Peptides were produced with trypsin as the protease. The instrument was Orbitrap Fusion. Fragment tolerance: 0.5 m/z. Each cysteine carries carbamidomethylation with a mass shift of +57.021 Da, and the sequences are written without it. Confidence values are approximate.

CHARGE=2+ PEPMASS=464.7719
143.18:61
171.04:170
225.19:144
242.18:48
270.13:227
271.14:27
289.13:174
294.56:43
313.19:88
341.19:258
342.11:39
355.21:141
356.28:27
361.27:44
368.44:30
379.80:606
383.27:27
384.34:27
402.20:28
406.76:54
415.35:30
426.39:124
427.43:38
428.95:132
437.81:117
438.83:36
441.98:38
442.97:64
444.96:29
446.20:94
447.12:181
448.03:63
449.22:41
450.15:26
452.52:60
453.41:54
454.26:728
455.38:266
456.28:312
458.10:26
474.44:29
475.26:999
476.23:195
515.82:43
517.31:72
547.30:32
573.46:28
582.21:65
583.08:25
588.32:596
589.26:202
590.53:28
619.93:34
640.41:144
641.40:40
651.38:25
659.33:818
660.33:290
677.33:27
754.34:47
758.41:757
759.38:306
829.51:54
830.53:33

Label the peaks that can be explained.
289.13 y2; 475.26 y3; 588.32 y4; 659.33 y5; 758.41 y6; 379.80 y6 2+; 829.51 y7; 171.04 b2; 270.13 b3; 341.19 b4; 454.26 b5; 640.41 b6; 754.34 b7; 143.18 a2; 242.18 a3; 313.19 a4; 455.38 b5 isotope; 476.23 y3 isotope; 589.26 y4 isotope; 641.40 b6 isotope; 660.33 y5 isotope; 759.38 y6 isotope; 830.53 y7 isotope

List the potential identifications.
1. VAVALWNR 99%